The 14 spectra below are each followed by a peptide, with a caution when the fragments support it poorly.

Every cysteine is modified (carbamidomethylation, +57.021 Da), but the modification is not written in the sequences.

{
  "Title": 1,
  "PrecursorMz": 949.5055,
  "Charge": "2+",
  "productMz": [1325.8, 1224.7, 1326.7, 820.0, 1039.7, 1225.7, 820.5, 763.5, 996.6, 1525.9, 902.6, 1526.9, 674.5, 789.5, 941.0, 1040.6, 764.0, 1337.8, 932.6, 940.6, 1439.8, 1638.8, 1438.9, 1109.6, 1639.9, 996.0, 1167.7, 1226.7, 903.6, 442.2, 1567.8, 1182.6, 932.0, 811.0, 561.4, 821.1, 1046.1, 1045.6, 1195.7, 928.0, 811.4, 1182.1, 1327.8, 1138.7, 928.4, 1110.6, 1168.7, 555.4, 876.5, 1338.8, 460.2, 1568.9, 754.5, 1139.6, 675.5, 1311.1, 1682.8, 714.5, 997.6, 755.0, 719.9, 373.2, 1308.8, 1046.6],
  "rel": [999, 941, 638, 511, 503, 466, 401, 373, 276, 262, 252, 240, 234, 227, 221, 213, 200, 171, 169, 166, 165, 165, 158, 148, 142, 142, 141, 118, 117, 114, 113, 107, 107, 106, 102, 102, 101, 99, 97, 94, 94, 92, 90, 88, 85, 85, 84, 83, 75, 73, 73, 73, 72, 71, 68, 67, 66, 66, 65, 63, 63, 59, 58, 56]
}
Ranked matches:
* MQISITGQHLDLTEALK	firm, 99%
Order not fixed by the main ion series: M1-I3, D11-L12, T13-E14, A15-L16
Peak identities: 373.2 b3, 442.2 b4-H2O, 555.4 b5-H2O, 561.4 y5, 674.5 b6 or y6, 714.5 b7-NH3, 754.5 y14-H2O^2, 763.5 y14^2, 789.5 y7, 811.0 y15-H2O^2 or b15-H2O^2, 820.0 y15^2 or b15^2, 876.5 b16^2, 902.6 y8, 903.6 y8 M+1, 940.6 parent-H2O^2, 996.6 b9, 997.6 b9 M+1, 1039.7 y9, 1040.6 y9 M+1, 1109.6 b10, 1110.6 b10 M+1, 1167.7 y10, 1168.7 y10 M+1, 1224.7 y11, 1225.7 y11 M+1, 1308.8 y12-NH3, 1325.8 y12, 1326.7 y12 M+1, 1337.8 b12, 1338.8 b12 M+1, 1438.9 y13, 1439.8 y13 M+1, 1525.9 y14, 1526.9 y14 M+1, 1567.8 b14, 1568.9 b14 M+1, 1638.8 b15 or y15

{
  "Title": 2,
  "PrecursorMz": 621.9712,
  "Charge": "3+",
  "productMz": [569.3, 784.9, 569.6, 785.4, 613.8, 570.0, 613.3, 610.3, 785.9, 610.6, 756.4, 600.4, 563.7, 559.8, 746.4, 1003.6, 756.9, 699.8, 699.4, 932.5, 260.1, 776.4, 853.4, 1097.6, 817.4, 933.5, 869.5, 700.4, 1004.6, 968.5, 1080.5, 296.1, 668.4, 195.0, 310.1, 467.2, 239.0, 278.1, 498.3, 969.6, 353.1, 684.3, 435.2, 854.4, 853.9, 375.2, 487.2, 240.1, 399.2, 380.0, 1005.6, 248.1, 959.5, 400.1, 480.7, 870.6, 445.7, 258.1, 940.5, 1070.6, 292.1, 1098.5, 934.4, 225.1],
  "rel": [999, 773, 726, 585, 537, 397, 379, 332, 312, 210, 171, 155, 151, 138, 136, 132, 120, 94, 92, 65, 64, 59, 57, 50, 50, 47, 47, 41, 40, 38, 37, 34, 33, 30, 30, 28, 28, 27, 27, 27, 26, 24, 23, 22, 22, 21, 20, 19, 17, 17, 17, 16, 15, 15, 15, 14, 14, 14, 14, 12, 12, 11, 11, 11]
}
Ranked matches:
* ASHGNSLSHRAPGSIGCR	good, 90%
Order not fixed by the main ion series: A1-S2, S6-R10, P12-R18
Peak identities: 296.1 b3, 353.1 b4, 375.2 y3-NH3, 467.2 b5, 559.8 b11^2, 563.7 y16-H2O^3 or y16-NH3^3, 569.3 y16^3, 699.8 y13^2, 746.4 y7, 756.4 y14^2 or b16-H2O^2, 784.9 y15^2, 817.4 y8, 853.4 y16^2

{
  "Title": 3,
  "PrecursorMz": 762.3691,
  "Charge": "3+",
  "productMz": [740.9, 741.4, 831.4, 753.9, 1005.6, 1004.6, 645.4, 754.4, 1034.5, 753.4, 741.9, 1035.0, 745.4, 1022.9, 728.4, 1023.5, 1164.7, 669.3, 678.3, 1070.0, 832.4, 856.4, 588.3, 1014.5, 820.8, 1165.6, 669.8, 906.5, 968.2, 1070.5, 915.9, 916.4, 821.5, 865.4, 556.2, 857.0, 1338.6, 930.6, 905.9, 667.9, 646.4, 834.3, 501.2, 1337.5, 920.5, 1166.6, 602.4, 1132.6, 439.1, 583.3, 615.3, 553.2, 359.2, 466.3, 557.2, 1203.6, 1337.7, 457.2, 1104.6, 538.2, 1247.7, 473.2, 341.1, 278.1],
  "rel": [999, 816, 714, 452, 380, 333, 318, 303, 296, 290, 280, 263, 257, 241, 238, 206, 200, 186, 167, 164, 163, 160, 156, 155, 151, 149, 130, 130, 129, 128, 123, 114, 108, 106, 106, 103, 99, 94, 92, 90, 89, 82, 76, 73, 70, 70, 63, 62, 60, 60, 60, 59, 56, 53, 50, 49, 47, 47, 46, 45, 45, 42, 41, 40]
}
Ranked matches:
* EESEVYPHLAEAVADGGELAAK	firm, 99%
Order not fixed by the main ion series: S3-E4, Y6-P7, H8-E11, A14-D15, G17-A20, A21-K22
Peak identities: 457.2 b4-H2O, 501.2 y11^2, 556.2 b5-H2O, 557.2 b5-H2O M+1, 588.3 y6, 645.4 y7, 646.4 y7 M+1, 669.3 b12-H2O^2, 678.3 b12^2, 754.4 b14-H2O^2, 820.8 b15^2, 831.4 y9, 832.4 y9 M+1, 834.3 b7, 856.4 y17^2, 905.9 y18^2, 930.6 y10, 1014.5 y20^2, 1034.5 b20^2, 1337.7 b12-H2O

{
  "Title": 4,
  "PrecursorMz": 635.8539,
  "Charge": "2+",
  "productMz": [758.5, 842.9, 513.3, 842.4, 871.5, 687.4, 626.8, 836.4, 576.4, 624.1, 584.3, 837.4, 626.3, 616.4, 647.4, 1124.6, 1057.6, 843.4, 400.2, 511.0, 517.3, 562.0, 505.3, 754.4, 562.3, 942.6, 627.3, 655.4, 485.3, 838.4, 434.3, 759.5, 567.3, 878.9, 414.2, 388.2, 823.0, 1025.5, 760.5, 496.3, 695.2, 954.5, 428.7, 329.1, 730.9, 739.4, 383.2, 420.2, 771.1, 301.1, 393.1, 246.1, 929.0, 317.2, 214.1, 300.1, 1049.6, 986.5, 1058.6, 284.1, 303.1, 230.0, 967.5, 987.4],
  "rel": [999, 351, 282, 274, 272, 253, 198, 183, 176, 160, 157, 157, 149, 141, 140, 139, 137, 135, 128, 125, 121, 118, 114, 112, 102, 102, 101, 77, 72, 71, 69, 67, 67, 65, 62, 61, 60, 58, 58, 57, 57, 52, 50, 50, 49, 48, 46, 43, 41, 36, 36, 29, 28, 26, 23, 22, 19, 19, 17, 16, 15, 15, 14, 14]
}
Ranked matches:
* VNDAIAAVEAAVK	firm, 99%
Order not fixed by the main ion series: V1-N2
Peak identities: 214.1 b2, 246.1 y2, 301.1 a3, 317.2 y3, 329.1 b3, 383.2 b4-NH3, 388.2 y4, 400.2 b4, 485.3 a5, 496.3 b5-NH3, 513.3 b5, 517.3 y5, 567.3 b6-NH3, 584.3 b6, 616.4 y6, 626.8 parent-H2O^2, 655.4 b7, 687.4 y7, 754.4 b8, 758.5 y8, 759.5 y8 M+1, 871.5 y9, 942.6 y10, 954.5 b10, 1025.5 b11, 1057.6 y11, 1058.6 y11 M+1, 1124.6 b12

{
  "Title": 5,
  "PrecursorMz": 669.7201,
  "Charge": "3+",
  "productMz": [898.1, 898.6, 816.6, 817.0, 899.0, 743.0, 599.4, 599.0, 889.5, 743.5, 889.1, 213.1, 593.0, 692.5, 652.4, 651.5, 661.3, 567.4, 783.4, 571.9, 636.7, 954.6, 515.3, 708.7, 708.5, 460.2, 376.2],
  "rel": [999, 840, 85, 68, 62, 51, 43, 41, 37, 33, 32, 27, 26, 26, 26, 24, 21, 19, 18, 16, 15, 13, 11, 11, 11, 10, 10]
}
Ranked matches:
* VIYFTQLLGLAMGLSPRK	good, 90%
Order not fixed by the main ion series: V1-I2, Q6-K18
Peak identities: 213.1 b2, 376.2 b3, 599.0 y16^3, 692.5 y13^2, 743.0 y14^2, 816.6 y15^2, 889.1 y16-H2O^2, 898.1 y16^2

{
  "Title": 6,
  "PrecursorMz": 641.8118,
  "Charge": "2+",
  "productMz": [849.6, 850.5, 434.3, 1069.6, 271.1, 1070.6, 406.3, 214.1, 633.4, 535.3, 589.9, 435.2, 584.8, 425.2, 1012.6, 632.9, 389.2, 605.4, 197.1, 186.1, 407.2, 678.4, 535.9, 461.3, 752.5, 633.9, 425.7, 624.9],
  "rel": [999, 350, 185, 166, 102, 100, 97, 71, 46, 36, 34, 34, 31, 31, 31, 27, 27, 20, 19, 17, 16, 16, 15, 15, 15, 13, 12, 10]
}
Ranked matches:
* NVGYPFGSGQTR	firm, 99%
Order not fixed by the main ion series: P5-F6, G7-S8, G9-R12
Peak identities: 214.1 b2, 271.1 b3, 406.3 a4, 425.2 y8^2, 434.3 b4, 435.2 b4 M+1, 461.3 y4, 535.3 y10^2, 584.8 y11^2, 605.4 y6, 632.9 parent-H2O^2, 678.4 b6, 849.6 y8, 850.5 y8 M+1, 1012.6 y9, 1069.6 y10, 1070.6 y10 M+1

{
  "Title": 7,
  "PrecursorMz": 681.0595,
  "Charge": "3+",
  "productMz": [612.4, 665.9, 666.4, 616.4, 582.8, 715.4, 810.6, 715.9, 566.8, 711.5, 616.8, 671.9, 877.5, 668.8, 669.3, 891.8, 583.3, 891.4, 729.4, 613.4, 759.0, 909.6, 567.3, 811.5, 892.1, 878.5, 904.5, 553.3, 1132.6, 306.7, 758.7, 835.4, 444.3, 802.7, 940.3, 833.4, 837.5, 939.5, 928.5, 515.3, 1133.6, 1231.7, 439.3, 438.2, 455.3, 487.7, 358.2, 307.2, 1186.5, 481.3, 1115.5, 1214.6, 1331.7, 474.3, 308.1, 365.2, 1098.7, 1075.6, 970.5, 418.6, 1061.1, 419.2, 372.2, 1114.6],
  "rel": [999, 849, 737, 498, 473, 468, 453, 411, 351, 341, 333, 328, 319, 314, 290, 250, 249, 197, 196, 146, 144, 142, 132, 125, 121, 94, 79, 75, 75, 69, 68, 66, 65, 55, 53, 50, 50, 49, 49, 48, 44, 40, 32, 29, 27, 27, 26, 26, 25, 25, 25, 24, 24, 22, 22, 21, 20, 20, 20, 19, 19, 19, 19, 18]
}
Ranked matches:
* LGHMPELVPSAVVVPAGIVR	firm, 99%
Order not fixed by the main ion series: L1-M4, P5-V8, S10-A11, G17-R20
Peak identities: 306.7 y6^2, 439.3 b4, 444.3 y4, 455.3 y9^2, 487.7 b9^2, 515.3 y5, 566.8 b11^2, 582.8 y12^2, 612.4 y6, 613.4 y6 M+1, 616.4 b12^2, 665.9 b13^2, 711.5 y7, 715.4 b14^2, 810.6 y8, 811.5 y8 M+1, 877.5 b8, 878.5 b8 M+1, 909.6 y9, 1114.6 b11-H2O, 1132.6 b11, 1133.6 b11 M+1, 1231.7 b12

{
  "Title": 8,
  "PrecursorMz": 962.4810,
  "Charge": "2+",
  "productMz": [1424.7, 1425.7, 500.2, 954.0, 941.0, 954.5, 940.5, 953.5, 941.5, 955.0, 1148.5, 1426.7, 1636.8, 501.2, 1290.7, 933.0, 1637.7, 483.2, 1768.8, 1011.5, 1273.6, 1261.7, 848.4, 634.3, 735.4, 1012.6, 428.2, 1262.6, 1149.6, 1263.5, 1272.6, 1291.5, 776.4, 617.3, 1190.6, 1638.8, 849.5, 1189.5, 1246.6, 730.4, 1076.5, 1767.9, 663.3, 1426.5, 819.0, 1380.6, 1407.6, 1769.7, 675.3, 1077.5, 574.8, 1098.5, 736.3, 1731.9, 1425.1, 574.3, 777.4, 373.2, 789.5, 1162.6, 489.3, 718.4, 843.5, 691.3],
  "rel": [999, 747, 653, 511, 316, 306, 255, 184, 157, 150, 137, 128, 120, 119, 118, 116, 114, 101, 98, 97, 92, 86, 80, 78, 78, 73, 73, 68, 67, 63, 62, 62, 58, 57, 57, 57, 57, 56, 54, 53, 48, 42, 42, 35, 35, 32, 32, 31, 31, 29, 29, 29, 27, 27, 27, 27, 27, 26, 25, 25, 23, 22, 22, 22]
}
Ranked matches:
* RMPDYIHYITPQFSR	firm, 99%
Order not fixed by the main ion series: P3-D4, P11-R15
Peak identities: 483.2 b4-NH3, 500.2 b4, 501.2 b4 M+1, 574.8 y9^2, 617.3 y5-NH3, 634.3 y5, 663.3 b5, 718.4 y6-NH3, 735.4 y6, 736.3 y6 M+1, 776.4 b6, 777.4 b6 M+1, 819.0 y13^2, 848.4 y7, 953.5 parent-H2O^2, 954.5 parent-NH3^2, 1011.5 y8, 1012.6 y8 M+1, 1076.5 b8, 1077.5 b8 M+1, 1148.5 y9, 1149.6 y9 M+1, 1189.5 b9, 1261.7 y10, 1272.6 b10-H2O, 1273.6 b10-NH3, 1290.7 b10, 1291.5 b10 M+1, 1407.6 y11-NH3, 1424.7 y11, 1636.8 y13, 1637.7 y13 M+1, 1731.9 b14-H2O, 1767.9 y14

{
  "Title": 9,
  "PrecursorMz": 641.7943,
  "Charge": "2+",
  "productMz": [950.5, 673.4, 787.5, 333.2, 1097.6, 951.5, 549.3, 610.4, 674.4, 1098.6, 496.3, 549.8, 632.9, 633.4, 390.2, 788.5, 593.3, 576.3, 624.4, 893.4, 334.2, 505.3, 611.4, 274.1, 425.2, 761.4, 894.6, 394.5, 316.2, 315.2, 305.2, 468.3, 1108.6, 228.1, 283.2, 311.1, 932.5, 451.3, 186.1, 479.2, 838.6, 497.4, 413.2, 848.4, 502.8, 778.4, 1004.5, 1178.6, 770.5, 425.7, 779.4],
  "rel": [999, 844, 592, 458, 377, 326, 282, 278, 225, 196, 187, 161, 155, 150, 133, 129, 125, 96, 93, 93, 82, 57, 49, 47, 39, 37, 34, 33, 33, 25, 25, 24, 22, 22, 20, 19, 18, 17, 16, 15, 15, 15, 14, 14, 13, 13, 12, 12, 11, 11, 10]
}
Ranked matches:
* NAFYNPADGGTR	firm, 99%
Order not fixed by the main ion series: N1-A2, G9-T11
Peak identities: 305.2 a3, 316.2 b3-NH3, 333.2 b3 or y3, 390.2 y4, 394.5 y8^2, 468.3 a4, 479.2 b4-NH3, 496.3 b4, 497.4 b4 M+1, 505.3 y5, 549.3 y10^2, 576.3 y6, 593.3 b5-NH3, 610.4 b5, 611.4 b5 M+1, 632.9 parent-H2O^2, 673.4 y7, 674.4 y7 M+1, 761.4 b7-NH3, 778.4 b7, 787.5 y8, 788.5 y8 M+1, 893.4 b8, 894.6 b8 M+1, 950.5 y9, 951.5 y9 M+1, 1097.6 y10, 1098.6 y10 M+1, 1108.6 b11

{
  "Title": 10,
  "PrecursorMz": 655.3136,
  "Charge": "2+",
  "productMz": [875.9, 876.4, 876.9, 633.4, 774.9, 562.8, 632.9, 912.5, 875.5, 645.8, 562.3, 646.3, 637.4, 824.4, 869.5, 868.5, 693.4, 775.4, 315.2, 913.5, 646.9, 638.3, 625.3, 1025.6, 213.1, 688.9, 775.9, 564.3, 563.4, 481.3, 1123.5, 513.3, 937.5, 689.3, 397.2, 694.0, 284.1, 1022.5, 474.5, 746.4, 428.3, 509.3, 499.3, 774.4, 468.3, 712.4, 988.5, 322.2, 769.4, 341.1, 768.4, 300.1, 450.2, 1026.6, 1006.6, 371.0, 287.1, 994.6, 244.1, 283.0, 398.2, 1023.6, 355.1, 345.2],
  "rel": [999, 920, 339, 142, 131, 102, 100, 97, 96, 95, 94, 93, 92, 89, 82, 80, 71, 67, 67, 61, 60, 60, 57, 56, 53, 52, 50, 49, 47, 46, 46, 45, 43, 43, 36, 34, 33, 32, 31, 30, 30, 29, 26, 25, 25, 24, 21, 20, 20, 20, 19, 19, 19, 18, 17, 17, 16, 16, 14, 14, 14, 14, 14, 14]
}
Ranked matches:
* SVGELMENQFR	good, 90%
Order not fixed by the main ion series: S1-V2, G3-E4, F10-R11
Peak identities: 322.2 y2, 450.2 y3, 468.3 b5-H2O, 562.3 y9^2, 564.3 y4, 646.3 parent-H2O^2, 693.4 y5, 746.4 b7, 824.4 y6, 937.5 y7, 988.5 b9, 1123.5 y9

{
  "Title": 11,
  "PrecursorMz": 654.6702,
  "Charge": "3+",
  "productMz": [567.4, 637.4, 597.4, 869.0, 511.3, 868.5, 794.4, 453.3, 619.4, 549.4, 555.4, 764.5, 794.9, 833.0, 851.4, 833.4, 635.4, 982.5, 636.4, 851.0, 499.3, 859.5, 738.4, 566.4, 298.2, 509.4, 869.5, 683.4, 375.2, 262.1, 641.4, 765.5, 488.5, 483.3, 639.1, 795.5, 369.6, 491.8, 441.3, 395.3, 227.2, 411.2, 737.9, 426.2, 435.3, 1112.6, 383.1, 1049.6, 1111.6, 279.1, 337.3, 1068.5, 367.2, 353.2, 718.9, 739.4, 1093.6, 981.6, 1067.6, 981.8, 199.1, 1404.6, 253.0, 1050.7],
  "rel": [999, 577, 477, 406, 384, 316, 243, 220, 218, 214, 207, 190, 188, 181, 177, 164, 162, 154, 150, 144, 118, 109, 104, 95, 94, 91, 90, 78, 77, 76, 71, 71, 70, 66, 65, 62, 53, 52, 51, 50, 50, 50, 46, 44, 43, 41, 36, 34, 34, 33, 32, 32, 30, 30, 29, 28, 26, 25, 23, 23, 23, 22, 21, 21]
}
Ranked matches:
* LLAPMDPLESMEFLLDK	firm, 99%
Order not fixed by the main ion series: D16-K17
Peak identities: 227.2 b2, 262.1 y2, 298.2 b3, 375.2 y3, 395.3 b4, 426.2 b8^2, 488.5 y4, 491.8 y8^2, 635.4 y5, 641.4 b6, 718.9 y12^2, 737.9 b13^2, 738.4 b7, 739.4 b7 M+1, 764.5 y6, 765.5 y6 M+1, 794.4 b14^2, 833.0 y14^2, 851.0 b15^2, 851.4 b8, 859.5 y15-H2O^2, 868.5 y15^2, 982.5 y8, 1049.6 b10-H2O, 1050.7 b10-H2O M+1, 1067.6 b10, 1093.6 y9-H2O, 1111.6 y9

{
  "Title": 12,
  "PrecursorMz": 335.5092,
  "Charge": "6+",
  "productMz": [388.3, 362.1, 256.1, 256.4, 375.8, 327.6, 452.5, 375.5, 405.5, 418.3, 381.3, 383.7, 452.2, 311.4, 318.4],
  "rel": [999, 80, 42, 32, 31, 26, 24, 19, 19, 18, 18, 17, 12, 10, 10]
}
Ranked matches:
* AMHAVIDRNPHHGIHFR	tentative, 60%
Peak identities: 452.5 y7^2

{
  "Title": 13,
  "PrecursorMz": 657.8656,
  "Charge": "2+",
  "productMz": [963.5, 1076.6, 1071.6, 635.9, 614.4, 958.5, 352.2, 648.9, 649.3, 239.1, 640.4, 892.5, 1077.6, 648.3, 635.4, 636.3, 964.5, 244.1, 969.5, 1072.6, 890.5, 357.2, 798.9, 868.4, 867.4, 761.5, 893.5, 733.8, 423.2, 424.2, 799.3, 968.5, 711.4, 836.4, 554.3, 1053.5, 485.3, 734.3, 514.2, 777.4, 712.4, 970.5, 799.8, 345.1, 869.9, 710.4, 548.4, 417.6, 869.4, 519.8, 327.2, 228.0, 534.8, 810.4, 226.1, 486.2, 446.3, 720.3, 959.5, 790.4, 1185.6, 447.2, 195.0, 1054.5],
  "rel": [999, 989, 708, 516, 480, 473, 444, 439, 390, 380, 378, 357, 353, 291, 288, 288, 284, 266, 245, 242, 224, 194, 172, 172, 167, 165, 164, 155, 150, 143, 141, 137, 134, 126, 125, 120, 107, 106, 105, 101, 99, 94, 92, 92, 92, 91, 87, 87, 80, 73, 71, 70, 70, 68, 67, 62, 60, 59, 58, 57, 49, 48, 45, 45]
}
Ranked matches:
* THIAMQYLLPK	firm, 99%
Order not fixed by the main ion series: T1-H2, Q6-L8, P10-K11
Peak identities: 226.1 y2-H2O, 239.1 b2, 244.1 y2, 352.2 b3, 357.2 y3, 423.2 b4, 554.3 b5, 648.9 parent-H2O^2, 761.5 y6, 892.5 y7, 893.5 y7 M+1, 958.5 b8, 959.5 b8 M+1, 963.5 y8, 964.5 y8 M+1, 1053.5 b9-H2O, 1071.6 b9, 1072.6 b9 M+1, 1076.6 y9, 1077.6 y9 M+1

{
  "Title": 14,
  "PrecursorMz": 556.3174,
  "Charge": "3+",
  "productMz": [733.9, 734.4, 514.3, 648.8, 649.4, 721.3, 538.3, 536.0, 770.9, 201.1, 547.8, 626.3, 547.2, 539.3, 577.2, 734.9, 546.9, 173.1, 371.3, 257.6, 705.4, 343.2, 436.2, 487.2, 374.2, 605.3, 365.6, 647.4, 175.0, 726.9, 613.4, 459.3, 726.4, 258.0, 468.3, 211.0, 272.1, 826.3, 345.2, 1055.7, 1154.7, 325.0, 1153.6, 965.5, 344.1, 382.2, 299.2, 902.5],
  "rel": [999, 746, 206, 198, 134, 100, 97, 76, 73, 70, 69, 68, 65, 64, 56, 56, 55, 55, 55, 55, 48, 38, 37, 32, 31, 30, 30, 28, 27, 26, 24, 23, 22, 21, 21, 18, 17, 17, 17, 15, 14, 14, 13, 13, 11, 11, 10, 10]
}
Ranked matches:
* TVGISEKPELVPLER	firm, 99%
Order not fixed by the main ion series: T1-V2, E6-E9, P12-E14
Peak identities: 173.1 a2, 175.0 y1, 201.1 b2, 257.6 y4^2, 258.0 b3, 343.2 a4, 371.3 b4, 514.3 y4, 577.2 b11^2, 605.3 y10^2, 613.4 y5, 648.8 y11^2, 705.4 y12^2, 726.4 y6, 733.9 y13^2, 1153.6 b11

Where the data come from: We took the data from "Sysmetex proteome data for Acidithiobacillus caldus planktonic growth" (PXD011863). The biological material was derived from Acidithiobacillus caldus. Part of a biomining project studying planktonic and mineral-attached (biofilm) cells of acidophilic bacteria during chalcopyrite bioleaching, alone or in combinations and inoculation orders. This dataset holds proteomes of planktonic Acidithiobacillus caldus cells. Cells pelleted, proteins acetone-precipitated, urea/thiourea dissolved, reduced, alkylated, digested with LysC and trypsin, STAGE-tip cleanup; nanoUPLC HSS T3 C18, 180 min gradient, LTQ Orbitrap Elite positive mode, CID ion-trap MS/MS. Enzymatic digestion was performed using trypsin. Which instrument? LTQ Orbitrap Elite. Low-resolution MS/MS; allow 0.5 m/z on fragment masses.